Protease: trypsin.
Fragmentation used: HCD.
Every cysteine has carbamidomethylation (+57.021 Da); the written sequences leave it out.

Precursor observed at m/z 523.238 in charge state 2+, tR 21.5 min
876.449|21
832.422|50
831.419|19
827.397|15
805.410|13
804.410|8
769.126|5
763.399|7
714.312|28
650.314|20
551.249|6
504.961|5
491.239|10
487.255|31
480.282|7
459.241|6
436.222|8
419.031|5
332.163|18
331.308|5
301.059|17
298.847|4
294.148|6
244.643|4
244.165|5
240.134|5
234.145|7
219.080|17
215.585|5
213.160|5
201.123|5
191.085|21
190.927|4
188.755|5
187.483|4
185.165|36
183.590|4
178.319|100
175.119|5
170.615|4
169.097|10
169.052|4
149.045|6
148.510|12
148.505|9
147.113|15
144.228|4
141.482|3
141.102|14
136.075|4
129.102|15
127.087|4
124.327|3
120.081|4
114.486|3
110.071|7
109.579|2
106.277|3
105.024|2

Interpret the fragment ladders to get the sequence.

Converting the precursor at m/z 523.238 (2+) to neutral mass gives 1044.461 Da.

Take water plus a proton (19.018) as the start and read the y series from the C-terminus:
y1 147.113: +128.095 = K
y2 294.148: +147.035 = M(+15.99)
y4 436.222: +142.074 = a mass that would fit A + A
y5 551.249: +115.027 = D
y6 714.312: +163.063 = Y
y7 827.397: +113.085 = L/I
Last y -> MH+ (whole peptide): 218.07 = perhaps A + M(+15.99), or M + S (order unknown)

b-ion ladder, read starting at the N-terminus, from a single proton (1.007):
b2 219.080: +218.073 = perhaps A + M(+15.99), or M + S (order unknown)
b3 332.163: +113.083 = L/I

What the steps support is [gap 218.073]LYD[gap 142.074]M[+15.9949]K; they leave the rest open. Any L could be I.

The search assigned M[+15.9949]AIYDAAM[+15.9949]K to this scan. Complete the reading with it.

218.073 Da is M[+15.9949]A, whose residues add up to 218.073.
142.074 Da is AA, whose residues add up to 142.074.
The peptide's calculated mass is 1044.462 Da.

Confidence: highly likely, 85%
Close rivals: M[+15.9949]AIYDASMK (less likely, 10%)
Annotation (top candidate): y1-H2O 129.102; imm Y 136.075; y1 147.113; a2 191.085; b2 219.080; y2 294.148; b3 332.163; y4 436.222; precursor-CH4SO++ 491.239; y5 551.249; y6-CH4SO 650.314; y6 714.312; y7-CH4SO 763.399; y7 827.397